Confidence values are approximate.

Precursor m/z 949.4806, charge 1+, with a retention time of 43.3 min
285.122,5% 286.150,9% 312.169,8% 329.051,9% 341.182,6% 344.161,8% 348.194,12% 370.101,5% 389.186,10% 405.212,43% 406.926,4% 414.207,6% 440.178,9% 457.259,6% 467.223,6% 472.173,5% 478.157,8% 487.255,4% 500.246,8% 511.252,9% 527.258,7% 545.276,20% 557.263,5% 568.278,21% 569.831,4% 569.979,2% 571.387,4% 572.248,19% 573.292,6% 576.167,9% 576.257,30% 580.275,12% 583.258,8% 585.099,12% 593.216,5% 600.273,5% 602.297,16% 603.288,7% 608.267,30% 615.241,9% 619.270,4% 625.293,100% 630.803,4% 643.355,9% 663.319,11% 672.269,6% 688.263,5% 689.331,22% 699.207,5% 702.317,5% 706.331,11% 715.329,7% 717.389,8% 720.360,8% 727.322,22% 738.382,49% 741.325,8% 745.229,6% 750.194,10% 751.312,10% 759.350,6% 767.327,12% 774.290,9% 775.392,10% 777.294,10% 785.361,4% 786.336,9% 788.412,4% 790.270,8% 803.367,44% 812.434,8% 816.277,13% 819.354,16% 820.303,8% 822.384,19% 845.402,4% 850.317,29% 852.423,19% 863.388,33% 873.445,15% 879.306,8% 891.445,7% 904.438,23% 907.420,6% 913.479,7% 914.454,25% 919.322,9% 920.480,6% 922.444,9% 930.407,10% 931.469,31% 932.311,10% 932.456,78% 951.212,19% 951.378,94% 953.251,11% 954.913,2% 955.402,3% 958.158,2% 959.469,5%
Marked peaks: y3 = 348.194, y4 = 405.212, y5 = 568.278, y6 = 625.293, y7 = 738.382, y8 = 852.423, b5 = 545.276, b6 = 602.297, b7 = 689.331, b8 = 803.367, y6-NH3 = 608.267, b5-H2O = 527.258, b8-H2O = 785.361, b8-NH3 = 786.336, p-H2O = 931.469, p-NH3 = 932.456
Proposed sequence: PNIGYGSNK
How sure: 99%
Modifications: none; Molecular formula: C41H64N12O14; Calculated monoisotopic mass: 948.4665 Da; Bond coverage: 8 of 8; From protein: Large ribosomal subunit protein eL32 (RPL32, P62910); Taxon: Homo sapiens; Order not fixed by the main ion series: none

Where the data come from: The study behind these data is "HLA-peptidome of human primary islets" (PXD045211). Sample origin: Homo sapiens. Sample conditions: material: pancreatic islets; clinical group: non-diabetic donor; treatment: none (untreated); extract: HLA class I-bound peptides (W6/32 immunoprecipitation). Was there a digestion step? No, the peptides were measured without protease treatment. MS instrument: timsTOF SCP.